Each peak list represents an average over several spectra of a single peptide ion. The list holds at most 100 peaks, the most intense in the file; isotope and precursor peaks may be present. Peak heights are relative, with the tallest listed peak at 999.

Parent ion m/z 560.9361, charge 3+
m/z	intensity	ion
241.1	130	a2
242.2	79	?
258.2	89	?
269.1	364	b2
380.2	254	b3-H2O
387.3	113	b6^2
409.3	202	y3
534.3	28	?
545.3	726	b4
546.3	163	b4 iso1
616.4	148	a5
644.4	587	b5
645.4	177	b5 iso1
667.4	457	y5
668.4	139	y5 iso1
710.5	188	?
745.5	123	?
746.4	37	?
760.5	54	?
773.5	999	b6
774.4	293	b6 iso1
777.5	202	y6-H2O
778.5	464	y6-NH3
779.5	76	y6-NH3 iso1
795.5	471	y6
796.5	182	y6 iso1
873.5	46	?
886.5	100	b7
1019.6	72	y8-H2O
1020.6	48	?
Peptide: HMEFVEIQEEYVK (99%)
Chemical formula: C76H113N17O24S | Monoisotopic mass: 1679.7865 Da | Share of listed intensity explained: 90% | Bond coverage: 7 of 12 | Stretches of unproven order: H1-M2, E3-F4, Y11-K13

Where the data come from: In terms of species, the sample is from Zea mays. These are HCD spectra. The fragment scans are low resolution (about ±0.5 m/z).